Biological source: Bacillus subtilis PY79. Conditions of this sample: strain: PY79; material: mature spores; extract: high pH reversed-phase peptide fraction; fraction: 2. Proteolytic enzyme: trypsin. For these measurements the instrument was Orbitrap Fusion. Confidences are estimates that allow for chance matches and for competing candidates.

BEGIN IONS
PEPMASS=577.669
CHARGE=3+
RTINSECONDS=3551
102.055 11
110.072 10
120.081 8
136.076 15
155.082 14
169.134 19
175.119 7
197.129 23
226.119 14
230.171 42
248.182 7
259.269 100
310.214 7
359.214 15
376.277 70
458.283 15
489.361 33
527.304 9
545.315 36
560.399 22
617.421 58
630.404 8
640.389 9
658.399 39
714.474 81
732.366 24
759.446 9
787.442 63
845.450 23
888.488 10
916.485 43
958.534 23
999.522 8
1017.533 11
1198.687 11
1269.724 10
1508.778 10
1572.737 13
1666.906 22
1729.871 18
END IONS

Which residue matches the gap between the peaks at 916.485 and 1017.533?
The spacing comes out at 101.048. That corresponds to threonine (T), residue mass 101.048.

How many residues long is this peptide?
Its length is 12 residues.

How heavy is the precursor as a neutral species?
Take the m/z, subtract 1.00728, multiply what remains by 3, and you get 1729.985 Da.

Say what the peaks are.
- 376.28: y1+ +K(tmt)
- 489.36: y2+ +L
- 560.40: y3+ +A
- 617.42: y4+ +G
- 714.47: y5+ +P
- 359.21: b1+ +(tmt)-E
- 458.28: b2+ +V
- 545.32: b3+ +S
- 658.40: b4+ +L
- 787.44: b5+ +E
- 916.49: b6+ +E
- 1017.53: b7+ +T
- 527.30: b3-H2O+
- 640.39: b4-H2O+
- 999.52: b7-H2O+
- 630.40: a4+
- 759.45: a5+
- 888.49: a6+
- 155.08: int PG
- 226.12: int PGA
- 102.06: imm E
- 230.17: cleaved tag

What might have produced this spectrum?
(tmt)-EVSLEETPGALK(tmt), firm